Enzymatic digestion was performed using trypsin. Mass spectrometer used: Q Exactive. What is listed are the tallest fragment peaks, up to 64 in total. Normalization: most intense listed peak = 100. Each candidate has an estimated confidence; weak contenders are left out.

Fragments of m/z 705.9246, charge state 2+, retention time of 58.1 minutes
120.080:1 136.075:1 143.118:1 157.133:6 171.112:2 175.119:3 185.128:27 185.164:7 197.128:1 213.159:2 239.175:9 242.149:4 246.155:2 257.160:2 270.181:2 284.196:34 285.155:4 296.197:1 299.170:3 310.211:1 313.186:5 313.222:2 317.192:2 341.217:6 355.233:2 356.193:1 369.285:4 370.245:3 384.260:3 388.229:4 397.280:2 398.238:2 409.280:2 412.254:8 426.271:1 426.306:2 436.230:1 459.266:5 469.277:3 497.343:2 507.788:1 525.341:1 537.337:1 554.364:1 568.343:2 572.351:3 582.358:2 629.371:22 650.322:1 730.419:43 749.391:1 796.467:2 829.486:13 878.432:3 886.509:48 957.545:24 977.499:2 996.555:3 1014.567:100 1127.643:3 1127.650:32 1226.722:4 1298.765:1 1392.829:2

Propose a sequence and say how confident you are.
* IAVIGAGVTGLAAAAR 0.99

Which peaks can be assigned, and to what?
{"y1": 175.119, "y2": 246.155, "y3": 317.192, "y4": 388.229, "y5": 459.266, "y6": 572.351, "y7": 629.371, "y8": 730.419, "y9": 829.486, "y10": 886.509, "y11": 957.545, "y12": 1014.567, "y12++": 507.788, "y13": 1127.650, "y14": 1226.722, "b2": 185.128, "b3": 284.196, "b4": 397.280, "b6": 525.341, "b7": 582.358, "y12-H2O": 996.555, "a2": 157.133, "a4": 369.285, "a6": 497.343, "a7": 554.364, "int. AV-CO": 143.118, "int. AV": 171.112, "int. VI-CO": 185.164, "int. VI": 213.159, "int. IGA": 242.149, "int. VIG": 270.181, "int. GAGV": 285.155, "int. IGAG": 299.170, "int. GLAA": 313.186, "int. AVIG": 341.217}
Probably co-isolated: FTGEVEVVDGGFR (2+, m/z 706.35): y4 436.230, y6 650.322, y7 749.391, y8 878.432, y9 977.499